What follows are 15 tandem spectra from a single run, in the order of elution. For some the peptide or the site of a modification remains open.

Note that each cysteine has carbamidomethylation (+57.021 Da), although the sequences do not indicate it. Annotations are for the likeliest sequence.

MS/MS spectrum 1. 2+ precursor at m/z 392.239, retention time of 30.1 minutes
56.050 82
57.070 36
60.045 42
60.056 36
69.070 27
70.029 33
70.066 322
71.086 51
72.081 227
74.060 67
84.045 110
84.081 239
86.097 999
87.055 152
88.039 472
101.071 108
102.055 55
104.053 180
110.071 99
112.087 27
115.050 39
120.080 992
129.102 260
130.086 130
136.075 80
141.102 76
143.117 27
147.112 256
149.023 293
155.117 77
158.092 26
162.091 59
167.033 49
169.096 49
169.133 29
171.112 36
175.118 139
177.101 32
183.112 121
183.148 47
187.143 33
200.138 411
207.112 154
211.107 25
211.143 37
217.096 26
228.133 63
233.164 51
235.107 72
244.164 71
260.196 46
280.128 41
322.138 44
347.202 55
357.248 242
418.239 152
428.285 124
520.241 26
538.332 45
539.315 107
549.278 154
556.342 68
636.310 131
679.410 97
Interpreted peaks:
70.066: P immonium
84.045: Q-NH3 immonium
84.081: K-NH3 immonium
86.097: L/I immonium
87.055: a1
101.071: Q immonium
129.102: y1-H2O
130.086: y1-NH3
147.112: y1
200.138: a2
211.107: b2-NH3
228.133: b2
260.196: y2
357.248: y3
428.285: y4
539.315: y5-NH3
556.342: y5
Sequence: NLQAPLK [confident]
Calculated monoisotopic mass: 782.4650 Da
Protein: Plakophilin 1 (PKP1, A0A671YI06)
Species: Sparus aurata
Residues whose order the peaks leave open: N1-L2

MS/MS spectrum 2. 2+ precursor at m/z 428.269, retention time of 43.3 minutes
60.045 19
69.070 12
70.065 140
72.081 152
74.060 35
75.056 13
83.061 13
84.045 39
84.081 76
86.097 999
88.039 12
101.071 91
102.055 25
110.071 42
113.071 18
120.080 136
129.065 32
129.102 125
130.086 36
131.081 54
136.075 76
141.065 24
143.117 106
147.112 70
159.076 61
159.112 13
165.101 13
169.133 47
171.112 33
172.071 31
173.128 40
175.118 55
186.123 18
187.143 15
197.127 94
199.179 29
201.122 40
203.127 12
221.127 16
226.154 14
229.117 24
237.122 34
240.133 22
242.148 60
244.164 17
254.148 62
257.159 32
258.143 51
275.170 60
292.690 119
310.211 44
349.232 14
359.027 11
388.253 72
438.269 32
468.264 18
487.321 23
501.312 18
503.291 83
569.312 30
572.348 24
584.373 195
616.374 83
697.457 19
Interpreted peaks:
60.045: S immonium
70.065: P immonium
86.097: L/I immonium
131.081: a2
141.065: b2-H2O
159.076: b2
173.128: internal SL-CO
175.118: y1
201.122: internal SL
244.164: a3
254.148: b3-H2O
292.690: y4 2+
349.232: y5 2+
487.321: y3
584.373: y4
697.457: y5
Sequence: ASLPRRR [fairly confident]
Calculated monoisotopic mass: 854.5199 Da
Protein: VWFA domain-containing protein (A0A671X2H5)
Species: Sparus aurata
Residues whose order the peaks leave open: A1-S2

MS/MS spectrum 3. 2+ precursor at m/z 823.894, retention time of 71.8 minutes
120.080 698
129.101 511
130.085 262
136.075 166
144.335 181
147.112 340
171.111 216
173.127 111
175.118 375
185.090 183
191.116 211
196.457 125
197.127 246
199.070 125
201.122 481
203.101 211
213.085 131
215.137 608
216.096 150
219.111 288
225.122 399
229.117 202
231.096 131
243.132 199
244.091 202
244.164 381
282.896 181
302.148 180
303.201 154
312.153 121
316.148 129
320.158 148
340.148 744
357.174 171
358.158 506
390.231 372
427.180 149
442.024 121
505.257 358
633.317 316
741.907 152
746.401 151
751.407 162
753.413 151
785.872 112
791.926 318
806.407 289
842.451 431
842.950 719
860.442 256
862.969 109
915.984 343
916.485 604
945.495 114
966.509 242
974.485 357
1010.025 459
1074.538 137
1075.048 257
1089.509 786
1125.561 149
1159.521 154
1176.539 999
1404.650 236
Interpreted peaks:
129.101: y1-H2O
130.085: y1-NH3
147.112: y1
173.127: internal LS-CO
201.122: internal LS
215.137: a2
216.096: internal QD-CO
225.122: b2-H2O
229.117: internal LD
243.132: b2
244.091: internal QD
303.201: y3
316.148: internal DLS
340.148: b3-H2O
357.174: internal LQD
358.158: b3
390.231: y4
505.257: y5
633.317: y6
746.401: y7
860.442: y8
974.485: y9
1089.509: y10
1159.521: y11-NH3
1176.539: y11
1404.650: y13
Sequence: ELDLSDNNLQDSGVK [confident]
Calculated monoisotopic mass: 1645.7795 Da
Protein: NACHT domain-containing protein (A0A671VAD0)
Species: Sparus aurata
Residues whose order the peaks leave open: E1-L2, G13-V14

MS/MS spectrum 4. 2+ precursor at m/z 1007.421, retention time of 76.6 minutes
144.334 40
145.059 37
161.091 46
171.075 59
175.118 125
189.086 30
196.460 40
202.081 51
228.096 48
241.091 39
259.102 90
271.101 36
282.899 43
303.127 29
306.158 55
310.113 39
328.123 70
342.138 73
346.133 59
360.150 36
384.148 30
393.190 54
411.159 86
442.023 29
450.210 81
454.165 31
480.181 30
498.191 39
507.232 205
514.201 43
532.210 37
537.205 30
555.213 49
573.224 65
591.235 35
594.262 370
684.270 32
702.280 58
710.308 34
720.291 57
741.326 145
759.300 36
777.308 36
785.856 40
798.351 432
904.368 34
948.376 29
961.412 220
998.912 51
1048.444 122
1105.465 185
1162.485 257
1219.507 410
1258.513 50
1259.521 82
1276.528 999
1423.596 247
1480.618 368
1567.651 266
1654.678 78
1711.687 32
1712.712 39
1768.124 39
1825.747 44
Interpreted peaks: none made
Sequence: not identified

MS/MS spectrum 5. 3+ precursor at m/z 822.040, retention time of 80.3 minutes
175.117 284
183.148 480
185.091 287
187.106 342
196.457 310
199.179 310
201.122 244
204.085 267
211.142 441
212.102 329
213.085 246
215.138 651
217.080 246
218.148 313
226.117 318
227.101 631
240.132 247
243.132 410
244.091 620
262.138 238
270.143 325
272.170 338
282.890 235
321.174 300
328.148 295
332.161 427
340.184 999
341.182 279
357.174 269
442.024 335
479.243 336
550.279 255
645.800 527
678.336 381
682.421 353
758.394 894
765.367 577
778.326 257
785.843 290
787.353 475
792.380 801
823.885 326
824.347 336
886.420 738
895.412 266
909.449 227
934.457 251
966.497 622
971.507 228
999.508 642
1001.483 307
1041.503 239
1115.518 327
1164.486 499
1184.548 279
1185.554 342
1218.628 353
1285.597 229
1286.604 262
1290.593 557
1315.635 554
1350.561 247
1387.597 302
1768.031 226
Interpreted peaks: none made
Sequence: unassigned

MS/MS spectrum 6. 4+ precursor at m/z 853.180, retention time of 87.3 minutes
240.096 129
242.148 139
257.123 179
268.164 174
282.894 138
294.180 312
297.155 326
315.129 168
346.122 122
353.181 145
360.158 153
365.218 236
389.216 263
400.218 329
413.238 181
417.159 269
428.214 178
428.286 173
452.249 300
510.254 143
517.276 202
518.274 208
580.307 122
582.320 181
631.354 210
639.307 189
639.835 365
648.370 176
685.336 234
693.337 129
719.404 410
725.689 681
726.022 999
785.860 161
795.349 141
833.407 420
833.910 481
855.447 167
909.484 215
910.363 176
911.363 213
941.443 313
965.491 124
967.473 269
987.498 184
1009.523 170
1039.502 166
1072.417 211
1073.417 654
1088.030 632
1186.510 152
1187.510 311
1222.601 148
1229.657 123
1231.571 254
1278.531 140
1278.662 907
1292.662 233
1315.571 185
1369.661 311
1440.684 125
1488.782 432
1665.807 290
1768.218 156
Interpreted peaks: none made
Sequence: no peptide assigned

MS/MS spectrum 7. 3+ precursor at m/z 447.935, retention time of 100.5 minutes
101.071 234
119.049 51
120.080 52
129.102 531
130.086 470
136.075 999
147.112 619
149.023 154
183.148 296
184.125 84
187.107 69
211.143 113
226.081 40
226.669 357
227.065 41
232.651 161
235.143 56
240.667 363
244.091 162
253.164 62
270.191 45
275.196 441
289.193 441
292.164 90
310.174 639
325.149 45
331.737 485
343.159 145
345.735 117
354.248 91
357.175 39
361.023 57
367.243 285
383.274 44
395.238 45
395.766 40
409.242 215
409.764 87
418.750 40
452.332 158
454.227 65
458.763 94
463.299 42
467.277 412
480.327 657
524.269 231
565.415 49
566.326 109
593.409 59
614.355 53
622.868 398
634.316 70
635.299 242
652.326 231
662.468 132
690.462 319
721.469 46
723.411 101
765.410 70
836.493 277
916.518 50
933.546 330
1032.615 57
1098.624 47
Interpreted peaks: none made
Sequence: unknown

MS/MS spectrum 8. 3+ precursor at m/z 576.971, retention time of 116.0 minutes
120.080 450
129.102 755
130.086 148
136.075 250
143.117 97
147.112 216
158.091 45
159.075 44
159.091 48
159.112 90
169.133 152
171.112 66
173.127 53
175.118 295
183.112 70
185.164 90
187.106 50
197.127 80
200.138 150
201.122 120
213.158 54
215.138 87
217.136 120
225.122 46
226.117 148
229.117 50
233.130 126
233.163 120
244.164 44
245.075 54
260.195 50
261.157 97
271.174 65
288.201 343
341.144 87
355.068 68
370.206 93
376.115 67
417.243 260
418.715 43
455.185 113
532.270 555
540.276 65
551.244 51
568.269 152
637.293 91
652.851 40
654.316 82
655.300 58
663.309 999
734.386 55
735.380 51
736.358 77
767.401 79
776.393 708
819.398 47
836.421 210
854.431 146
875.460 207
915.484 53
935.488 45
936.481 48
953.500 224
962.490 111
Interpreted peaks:
120.080: F immonium
158.091: y1-NH3
175.118: y1
233.163: a2
261.157: b2
915.484: y9
Sequence: IFIMATHGILSSDAPR [tentative]; or HGNEDTIREM(ox)LRIK isolated at M+1 [doubtful]

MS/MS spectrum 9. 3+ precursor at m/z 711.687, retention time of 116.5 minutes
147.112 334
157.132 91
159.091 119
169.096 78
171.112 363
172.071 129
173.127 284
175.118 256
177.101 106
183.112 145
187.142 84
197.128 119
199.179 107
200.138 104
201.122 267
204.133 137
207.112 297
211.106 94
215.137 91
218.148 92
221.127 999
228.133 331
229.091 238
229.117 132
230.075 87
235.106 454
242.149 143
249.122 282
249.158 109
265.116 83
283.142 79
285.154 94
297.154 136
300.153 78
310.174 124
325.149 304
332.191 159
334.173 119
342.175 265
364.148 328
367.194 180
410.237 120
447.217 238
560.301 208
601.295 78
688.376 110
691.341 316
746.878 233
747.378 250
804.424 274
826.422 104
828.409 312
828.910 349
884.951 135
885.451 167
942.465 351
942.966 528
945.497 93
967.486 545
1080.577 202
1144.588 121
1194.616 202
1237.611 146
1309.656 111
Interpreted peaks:
147.112: y1
204.133: y2
207.112: a2
235.106: b2
334.173: b3
601.295: b6-NH3
688.376: y6
1237.611: y11
Sequence: YAVAVNDYGTEYVHSFIGK [fairly confident]
Calculated monoisotopic mass: 2132.0215 Da
Protein: glutaminase (glsb, A0A671V1R3)
Species: Sparus aurata
Residues whose order the peaks leave open: Y1-A2, A4-Y8, G9-V13, H14-I17

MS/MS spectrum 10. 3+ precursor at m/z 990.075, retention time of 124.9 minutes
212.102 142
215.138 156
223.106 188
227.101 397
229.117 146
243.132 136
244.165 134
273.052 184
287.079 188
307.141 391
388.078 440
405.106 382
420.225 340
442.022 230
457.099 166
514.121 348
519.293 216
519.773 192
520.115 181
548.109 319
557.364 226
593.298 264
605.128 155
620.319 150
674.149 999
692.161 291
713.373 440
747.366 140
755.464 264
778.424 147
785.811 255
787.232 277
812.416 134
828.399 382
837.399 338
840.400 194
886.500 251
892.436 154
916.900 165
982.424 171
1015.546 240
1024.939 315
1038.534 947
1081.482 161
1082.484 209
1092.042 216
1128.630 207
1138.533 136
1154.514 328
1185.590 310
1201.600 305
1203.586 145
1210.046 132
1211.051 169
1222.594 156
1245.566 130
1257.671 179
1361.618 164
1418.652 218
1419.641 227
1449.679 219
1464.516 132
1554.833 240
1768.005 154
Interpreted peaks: none made
Sequence: no reliable match

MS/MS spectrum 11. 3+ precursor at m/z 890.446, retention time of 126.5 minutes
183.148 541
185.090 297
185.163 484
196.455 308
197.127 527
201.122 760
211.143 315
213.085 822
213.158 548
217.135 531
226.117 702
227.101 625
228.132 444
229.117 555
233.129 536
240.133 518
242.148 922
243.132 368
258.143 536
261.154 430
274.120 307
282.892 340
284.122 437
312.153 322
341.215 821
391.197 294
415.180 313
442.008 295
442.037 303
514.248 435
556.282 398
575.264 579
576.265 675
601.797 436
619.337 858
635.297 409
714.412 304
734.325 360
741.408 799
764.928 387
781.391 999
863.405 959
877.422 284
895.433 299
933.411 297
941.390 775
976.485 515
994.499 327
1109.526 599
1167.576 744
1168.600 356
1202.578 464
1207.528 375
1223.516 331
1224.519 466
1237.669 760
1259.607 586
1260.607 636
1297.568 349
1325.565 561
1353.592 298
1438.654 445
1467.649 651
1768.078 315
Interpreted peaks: none made
Sequence: unidentified

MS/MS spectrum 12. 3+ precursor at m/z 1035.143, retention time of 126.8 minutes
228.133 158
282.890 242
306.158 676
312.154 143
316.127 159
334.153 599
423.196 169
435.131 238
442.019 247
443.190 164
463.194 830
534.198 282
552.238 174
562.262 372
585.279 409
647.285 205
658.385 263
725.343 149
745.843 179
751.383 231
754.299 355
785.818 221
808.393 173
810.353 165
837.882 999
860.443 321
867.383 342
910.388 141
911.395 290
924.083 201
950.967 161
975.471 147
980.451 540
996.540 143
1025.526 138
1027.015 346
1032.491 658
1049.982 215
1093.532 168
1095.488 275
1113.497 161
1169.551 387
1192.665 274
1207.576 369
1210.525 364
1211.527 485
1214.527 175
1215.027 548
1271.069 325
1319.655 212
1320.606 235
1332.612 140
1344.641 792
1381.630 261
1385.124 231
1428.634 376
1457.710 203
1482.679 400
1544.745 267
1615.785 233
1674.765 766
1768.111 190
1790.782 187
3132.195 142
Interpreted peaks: none made
Sequence: none found

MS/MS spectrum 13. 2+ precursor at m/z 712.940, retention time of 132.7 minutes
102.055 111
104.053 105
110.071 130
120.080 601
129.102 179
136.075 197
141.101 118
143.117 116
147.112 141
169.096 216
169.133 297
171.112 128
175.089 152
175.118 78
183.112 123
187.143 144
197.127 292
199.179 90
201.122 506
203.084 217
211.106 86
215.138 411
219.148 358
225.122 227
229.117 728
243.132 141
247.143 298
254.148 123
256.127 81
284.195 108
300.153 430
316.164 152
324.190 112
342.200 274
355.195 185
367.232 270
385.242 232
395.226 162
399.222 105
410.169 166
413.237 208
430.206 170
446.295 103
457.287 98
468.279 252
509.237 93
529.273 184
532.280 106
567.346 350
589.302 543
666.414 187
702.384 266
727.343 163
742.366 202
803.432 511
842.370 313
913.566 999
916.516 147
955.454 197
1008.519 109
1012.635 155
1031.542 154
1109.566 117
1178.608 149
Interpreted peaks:
102.055: a1
129.102: y1-H2O
147.112: y1
215.138: a2
225.122: b2-H2O
243.132: b2
256.127: internal PSA
284.195: internal LGL
300.153: b3
355.195: internal VPSA
367.232: internal GLVP
385.242: a4
395.226: b4-H2O
413.237: b4
446.295: y4
457.287: y9 2+
468.279: internal PSAVL
567.346: internal PSAVLV
913.566: y9
1012.635: y10
Sequence: ELGLVPSAVLVVTK [fairly confident]
Calculated monoisotopic mass: 1423.8650 Da
Protein: UBX domain protein 1 (ubxn1, A0A671WJR7)
Species: Sparus aurata
Residues whose order the peaks leave open: E1-L2, P6-L10, V11-T13

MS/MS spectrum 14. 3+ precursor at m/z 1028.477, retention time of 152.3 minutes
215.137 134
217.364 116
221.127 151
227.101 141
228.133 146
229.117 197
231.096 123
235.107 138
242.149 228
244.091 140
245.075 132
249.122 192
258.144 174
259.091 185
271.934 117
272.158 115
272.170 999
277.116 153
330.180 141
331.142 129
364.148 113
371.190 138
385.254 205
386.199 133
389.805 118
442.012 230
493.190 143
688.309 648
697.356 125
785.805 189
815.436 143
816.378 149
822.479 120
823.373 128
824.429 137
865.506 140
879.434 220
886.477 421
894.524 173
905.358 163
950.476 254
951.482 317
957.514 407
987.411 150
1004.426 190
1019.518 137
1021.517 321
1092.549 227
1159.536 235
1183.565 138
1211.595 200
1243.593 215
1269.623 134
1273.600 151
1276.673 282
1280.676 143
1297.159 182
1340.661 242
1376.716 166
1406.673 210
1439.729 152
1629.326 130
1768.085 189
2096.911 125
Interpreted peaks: none made
Sequence: no confident match

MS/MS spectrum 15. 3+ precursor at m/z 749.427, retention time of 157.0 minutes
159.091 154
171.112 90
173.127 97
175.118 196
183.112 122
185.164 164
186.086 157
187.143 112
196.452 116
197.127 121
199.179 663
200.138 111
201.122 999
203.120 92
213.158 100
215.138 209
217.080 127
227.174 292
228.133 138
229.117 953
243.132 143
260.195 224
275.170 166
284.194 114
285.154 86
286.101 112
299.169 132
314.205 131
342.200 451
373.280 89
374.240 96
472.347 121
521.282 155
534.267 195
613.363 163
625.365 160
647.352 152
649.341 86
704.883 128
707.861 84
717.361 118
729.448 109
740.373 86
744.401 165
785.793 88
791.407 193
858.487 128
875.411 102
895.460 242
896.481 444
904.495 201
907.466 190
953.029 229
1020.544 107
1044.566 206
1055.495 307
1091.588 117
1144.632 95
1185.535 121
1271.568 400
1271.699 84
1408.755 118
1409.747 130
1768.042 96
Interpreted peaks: none made
Sequence: no peptide assigned

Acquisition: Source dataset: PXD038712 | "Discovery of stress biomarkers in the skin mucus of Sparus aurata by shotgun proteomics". Sample species: Sparus aurata. Protein cleavage by trypsin. Tandem mass spectra were obtained on Q Exactive.